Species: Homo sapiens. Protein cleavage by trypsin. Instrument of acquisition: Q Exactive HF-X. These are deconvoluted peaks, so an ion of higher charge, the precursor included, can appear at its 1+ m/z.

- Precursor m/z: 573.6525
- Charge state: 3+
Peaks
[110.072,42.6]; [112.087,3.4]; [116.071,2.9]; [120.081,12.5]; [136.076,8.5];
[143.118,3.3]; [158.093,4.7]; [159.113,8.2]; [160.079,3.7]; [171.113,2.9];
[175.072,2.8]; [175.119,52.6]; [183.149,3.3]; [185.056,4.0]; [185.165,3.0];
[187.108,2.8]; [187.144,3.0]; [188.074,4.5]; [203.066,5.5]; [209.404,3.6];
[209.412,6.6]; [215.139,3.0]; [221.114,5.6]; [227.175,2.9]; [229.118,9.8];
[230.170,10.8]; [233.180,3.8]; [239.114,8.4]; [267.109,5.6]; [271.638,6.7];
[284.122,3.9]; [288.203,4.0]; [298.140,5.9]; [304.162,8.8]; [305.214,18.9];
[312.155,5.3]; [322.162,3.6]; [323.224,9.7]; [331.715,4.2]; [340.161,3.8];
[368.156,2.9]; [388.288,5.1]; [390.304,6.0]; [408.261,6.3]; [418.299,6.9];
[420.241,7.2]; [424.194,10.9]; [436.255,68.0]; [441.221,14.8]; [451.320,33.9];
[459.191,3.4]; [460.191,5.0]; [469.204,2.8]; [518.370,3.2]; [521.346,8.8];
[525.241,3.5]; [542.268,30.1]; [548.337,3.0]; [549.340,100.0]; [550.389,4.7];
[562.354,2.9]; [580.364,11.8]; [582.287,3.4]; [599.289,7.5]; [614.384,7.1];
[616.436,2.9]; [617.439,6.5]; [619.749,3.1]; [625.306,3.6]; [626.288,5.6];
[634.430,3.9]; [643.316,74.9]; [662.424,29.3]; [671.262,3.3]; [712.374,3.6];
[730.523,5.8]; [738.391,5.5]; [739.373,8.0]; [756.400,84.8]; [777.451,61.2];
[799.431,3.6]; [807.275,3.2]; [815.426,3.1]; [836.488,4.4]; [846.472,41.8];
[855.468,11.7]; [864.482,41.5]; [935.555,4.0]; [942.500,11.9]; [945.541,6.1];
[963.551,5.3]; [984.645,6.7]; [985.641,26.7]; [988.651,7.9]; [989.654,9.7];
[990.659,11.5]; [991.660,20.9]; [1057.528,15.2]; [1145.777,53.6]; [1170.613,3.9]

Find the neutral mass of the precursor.
1717.936 Da, where the mass equals 3 times (m/z − 1.00728).

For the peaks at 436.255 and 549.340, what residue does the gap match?
Taking the difference yields 113.085, in agreement with leucine or isoleucine (L/I), residue mass 113.084.

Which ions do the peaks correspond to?
175.119	y1 +R
304.162	y2 +E
441.221	y3 +H
221.114	y3^2+
542.268	y4 +T
271.638	y4^2+
643.316	y5 +T
322.162	y5^2+
756.400	y6 +L
855.468	y7 +V
942.500	y8 +S
1057.528	y9 +D
1170.613	y10 +L
436.255	b1 +(+304.21)-M
549.340	b2 +L
662.424	b3 +L
777.451	b4 +D
864.482	b5 +S
963.551	b6 +V
158.093	y1-17
424.194	y3-17
525.241	y4-17
625.306	y5-18
626.288	y5-17
738.391	y6-18
739.373	y6-17
846.472	b5-18
945.541	b6-18
408.261	a1
521.346	a2
634.430	a3
836.488	a5
935.555	a6
159.113	int SV-28
175.072	int DS-28
185.056	int DS-18
187.108	int SV
187.144	int LT-28
203.066	int DS
215.139	int LT
227.175	int LL
229.118	int LD
239.114	int TH
267.109	int HE
340.161	int TTH
368.156	int THE
469.204	int TTHE
110.072	H immonium
112.087	R-17 immonium
305.214	whole tag

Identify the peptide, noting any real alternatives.
1. (+304.21)-MLLDSVLTTHER | near certain